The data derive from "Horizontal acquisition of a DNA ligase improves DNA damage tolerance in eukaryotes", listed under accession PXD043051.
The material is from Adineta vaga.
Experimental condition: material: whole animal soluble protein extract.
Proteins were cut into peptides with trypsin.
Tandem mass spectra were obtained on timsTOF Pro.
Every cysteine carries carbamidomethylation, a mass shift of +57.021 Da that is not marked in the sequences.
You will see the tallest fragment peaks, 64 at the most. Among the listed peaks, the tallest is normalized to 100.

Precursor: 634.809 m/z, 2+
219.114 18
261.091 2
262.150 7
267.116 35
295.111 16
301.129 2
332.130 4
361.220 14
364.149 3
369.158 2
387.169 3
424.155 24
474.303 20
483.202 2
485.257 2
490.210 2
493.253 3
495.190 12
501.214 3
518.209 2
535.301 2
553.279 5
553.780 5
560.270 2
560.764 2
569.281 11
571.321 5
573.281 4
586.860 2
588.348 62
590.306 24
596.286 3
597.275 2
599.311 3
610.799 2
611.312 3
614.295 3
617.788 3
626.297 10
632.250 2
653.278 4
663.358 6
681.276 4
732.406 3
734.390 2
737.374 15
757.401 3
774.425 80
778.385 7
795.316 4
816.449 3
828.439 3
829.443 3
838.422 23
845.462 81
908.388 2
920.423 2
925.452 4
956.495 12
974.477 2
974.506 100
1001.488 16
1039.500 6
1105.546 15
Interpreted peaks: [(262.15, "y2 +SR"), (361.22, "y3 +V"), (474.30, "y4 +I"), (588.35, "y5 +N"), (774.43, "y6 +W"), (845.46, "y7 +A"), (974.51, "y8 +E"), (1105.55, "y9 +M"), (553.28, "y9++"), (295.11, "b2 +YM"), (424.16, "b3 +E"), (495.19, "b4 +A"), (681.28, "b5 +W"), (795.32, "b6 +N"), (908.39, "b7 +I"), (571.32, "y5-NH3"), (757.40, "y6-NH3"), (828.44, "y7-NH3"), (956.50, "y8-H2O"), (267.12, "a2"), (653.28, "a5"), (626.30, "precursor-NH3++"), (261.09, "internal-ME"), (301.13, "internal-WN"), (332.13, "internal-MEA"), (369.16, "internal-EAW-H2O"), (387.17, "internal-EAW"), (518.21, "internal-MEAW"), (553.78, "y9++ iso1"), (829.44, "y7-NH3 iso1")]
Peptide: YMEAWNIVSR 99%
Calculated mass: 1267.6019 Da
Matched intensity: 74%
Bond coverage: 8 of 9
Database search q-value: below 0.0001
Order not shown by the fragments: S9-R10